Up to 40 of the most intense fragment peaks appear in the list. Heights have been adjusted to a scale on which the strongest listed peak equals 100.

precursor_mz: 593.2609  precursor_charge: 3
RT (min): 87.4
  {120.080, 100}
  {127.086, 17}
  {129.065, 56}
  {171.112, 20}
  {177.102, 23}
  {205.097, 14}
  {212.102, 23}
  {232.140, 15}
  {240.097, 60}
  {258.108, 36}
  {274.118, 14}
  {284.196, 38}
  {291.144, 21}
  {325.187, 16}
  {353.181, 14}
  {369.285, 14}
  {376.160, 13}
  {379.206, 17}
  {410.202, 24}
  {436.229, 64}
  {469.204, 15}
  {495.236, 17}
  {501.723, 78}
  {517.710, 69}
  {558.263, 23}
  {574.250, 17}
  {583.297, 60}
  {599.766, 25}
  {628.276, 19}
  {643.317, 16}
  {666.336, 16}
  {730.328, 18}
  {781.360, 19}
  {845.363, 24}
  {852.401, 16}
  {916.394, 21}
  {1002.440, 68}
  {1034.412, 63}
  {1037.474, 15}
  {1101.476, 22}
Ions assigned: 232.140 y2; 379.206 y3; 436.229 y4; 583.297 y5; 730.328 y6; 845.363 y7; 916.394 y8; 1101.476 y11; 599.766 y12^2; 628.276 y13^2; 574.250 y18^3; 376.160 b5; 666.336 y6-CH4SO; 781.360 y7-CH4SO; 852.401 y8-CH4SO; 1037.474 y11-CH4SO; 212.102 internal GPG; 258.108 internal AAD; 469.204 internal PGGAAD; 120.080 immonium F
Leading candidate: GGGFGFGPGGAADM[Oxidation]FGFGR (prob. 0.99)
Formula: C80H108N22O23S; Calculated mass: 1776.7678 Da; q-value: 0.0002; Species: Nitrososphaera viennensis; Observed mass: 1776.761 Da

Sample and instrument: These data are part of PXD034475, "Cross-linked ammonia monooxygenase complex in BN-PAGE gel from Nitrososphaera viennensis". Species sampled: Nitrososphaera viennensis EN76. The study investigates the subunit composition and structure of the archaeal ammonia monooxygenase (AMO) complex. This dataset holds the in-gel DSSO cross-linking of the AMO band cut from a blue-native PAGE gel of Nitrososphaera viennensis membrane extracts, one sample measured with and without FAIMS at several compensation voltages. The sample: strain: EN76; material: membrane protein complex (ammonia monooxygenase band); treatment: DSSO cross-linking; medium: freshwater medium with ammonium chloride and pyruvate, continuous culture; extract: DDM membrane extract, BN-PAGE band 7. Protease for the digest: trypsin. The instrument in this experiment was Q Exactive HF; ions were fragmented by HCD.